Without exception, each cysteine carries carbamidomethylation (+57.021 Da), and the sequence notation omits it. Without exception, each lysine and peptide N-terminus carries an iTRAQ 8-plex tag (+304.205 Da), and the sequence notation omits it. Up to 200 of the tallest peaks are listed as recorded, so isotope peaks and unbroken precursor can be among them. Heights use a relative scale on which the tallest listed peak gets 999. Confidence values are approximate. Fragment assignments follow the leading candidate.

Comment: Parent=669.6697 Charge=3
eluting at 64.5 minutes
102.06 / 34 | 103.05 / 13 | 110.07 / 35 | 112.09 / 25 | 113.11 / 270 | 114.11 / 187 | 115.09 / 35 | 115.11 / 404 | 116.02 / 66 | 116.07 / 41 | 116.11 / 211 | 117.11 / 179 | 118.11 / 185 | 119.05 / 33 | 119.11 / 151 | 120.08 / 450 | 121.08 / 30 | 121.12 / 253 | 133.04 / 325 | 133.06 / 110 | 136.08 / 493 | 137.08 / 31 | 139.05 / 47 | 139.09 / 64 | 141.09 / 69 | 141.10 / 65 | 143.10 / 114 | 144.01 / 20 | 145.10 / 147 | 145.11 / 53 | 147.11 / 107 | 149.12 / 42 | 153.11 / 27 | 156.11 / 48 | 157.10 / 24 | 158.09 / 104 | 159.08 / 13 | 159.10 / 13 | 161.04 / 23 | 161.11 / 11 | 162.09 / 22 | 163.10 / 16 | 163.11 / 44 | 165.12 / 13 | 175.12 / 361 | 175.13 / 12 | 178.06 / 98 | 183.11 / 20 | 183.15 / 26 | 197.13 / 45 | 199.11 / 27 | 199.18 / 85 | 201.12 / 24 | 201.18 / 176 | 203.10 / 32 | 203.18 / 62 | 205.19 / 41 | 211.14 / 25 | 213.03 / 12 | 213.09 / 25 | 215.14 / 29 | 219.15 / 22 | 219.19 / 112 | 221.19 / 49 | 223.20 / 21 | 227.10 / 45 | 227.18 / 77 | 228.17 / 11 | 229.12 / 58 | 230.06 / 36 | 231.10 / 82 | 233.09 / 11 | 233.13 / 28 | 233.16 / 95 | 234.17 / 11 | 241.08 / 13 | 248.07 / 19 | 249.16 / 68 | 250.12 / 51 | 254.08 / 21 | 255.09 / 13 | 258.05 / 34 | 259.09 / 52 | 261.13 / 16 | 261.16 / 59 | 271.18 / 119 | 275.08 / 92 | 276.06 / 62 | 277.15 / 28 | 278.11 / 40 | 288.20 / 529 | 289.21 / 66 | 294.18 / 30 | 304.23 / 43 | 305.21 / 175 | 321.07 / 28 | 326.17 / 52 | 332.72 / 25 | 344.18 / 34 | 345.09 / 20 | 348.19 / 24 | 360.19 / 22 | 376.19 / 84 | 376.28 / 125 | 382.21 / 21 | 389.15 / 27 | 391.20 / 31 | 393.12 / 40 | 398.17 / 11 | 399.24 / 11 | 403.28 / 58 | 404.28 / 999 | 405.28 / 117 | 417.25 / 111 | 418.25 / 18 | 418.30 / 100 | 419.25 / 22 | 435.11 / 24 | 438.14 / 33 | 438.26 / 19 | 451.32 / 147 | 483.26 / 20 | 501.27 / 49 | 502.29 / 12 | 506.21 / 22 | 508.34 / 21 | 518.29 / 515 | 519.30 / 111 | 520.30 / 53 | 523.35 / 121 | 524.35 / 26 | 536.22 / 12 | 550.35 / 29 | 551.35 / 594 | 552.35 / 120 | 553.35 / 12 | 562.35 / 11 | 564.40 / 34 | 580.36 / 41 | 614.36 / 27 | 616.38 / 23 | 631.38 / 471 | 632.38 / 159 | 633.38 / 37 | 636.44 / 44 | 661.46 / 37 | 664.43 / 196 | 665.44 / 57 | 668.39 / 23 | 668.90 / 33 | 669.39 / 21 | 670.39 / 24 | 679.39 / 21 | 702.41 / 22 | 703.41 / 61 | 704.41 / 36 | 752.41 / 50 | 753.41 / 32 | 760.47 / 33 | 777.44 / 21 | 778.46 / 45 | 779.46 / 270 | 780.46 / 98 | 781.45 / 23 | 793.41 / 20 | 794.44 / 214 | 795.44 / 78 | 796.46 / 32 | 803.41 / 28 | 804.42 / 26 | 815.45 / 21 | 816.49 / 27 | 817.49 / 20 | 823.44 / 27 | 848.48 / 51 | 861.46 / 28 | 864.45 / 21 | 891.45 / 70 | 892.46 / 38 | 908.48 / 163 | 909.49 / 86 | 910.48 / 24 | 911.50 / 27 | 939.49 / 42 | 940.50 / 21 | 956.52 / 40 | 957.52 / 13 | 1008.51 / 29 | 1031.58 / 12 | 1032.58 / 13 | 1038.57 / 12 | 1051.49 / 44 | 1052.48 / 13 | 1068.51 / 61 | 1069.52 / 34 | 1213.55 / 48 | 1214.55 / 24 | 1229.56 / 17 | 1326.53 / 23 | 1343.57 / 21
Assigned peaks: 175.12 = y1 +R, 288.20 = y2 +L, 417.25 = y3 +E, 518.29 = y4 +T, 631.38 = y5 +I, 794.44 = y6 +Y, 908.48 = y7 +N, 1068.51 = y8 +C, 1343.57 = y10 +DC, 404.28 = b1 +V, 551.35 = b2 +F, 664.43 = b3 +L, 779.46 = b4 +D, 939.49 = b5 +C, 1213.55 = b7 +CN, 158.09 = y1-NH3, 271.18 = y2-NH3, 399.24 = y3-H2O, 501.27 = y4-NH3, 614.36 = y5-NH3, 891.45 = y7-NH3, 1051.49 = y8-NH3, 376.28 = a1, 523.35 = a2, 636.44 = a3, 911.50 = a5, 197.13 = internal IT-H2O, 201.12 = internal LD-CO, 203.10 = internal TE-CO, 213.09 = internal TE-H2O, 215.14 = internal IT, 229.12 = internal LD, 231.10 = internal TE, 233.16 = internal FL-CO, 248.07 = internal DC-CO, 249.16 = internal YI-CO, 250.12 = internal NY-CO, 261.16 = internal FL, 275.08 = internal CN, 276.06 = internal DC, 277.15 = internal YI, 278.11 = internal NY, 321.07 = internal CC, 326.17 = internal ITE-H2O, 344.18 = internal ITE, 376.19 = internal FLD, 389.15 = internal LDC, 391.20 = internal NYI, 435.11 = internal CCN, 438.14 = internal CNY, 536.22 = internal FLDC, 102.06 = imm(E), 112.09 = imm(R-NH3), 133.04 = imm(C(cam)), 136.08 = imm(Y), 113.11 = reporter, 114.11 = reporter, 115.11 = reporter, 116.11 = reporter, 117.11 = reporter, 118.11 = reporter, 119.11 = reporter, 121.12 = reporter, 137.08 = imm(Y) isotope, 234.17 = internal FL-CO isotope, 289.21 = y2 isotope, 405.28 = b1 isotope, 418.25 = y3 isotope, 519.30 = y4 isotope, 520.30 = y4 2nd isotope, 524.35 = a2 isotope, 552.35 = b2 isotope, 553.35 = b2 2nd isotope, 632.38 = y5 isotope, 633.38 = y5 2nd isotope, 665.44 = b3 isotope, 780.46 = b4 isotope, 795.44 = y6 isotope, 892.46 = y7-NH3 isotope, 909.49 = y7 isotope, 910.48 = y7 2nd isotope, 940.50 = b5 isotope, 1052.48 = y8-NH3 isotope, 1069.52 = y8 isotope, 1214.55 = b7 isotope
Top candidate: VFLDCCNYITELR [99%]
Modified residues: only the fixed ones
Elemental formula: C81[13C]7H139N22[15N]O26S2
Explained intensity: 68%
From protein: Complement C3 (C3, P01024)
Residues: 723-735
Organism: Homo sapiens

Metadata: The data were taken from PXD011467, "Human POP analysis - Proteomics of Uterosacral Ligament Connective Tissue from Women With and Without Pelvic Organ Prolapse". This sample is of Homo sapiens origin. Sample conditions: material: uterosacral ligament connective tissue. The protein sample was treated with trypsin for digestion. Acquisition instrument: Q Exactive.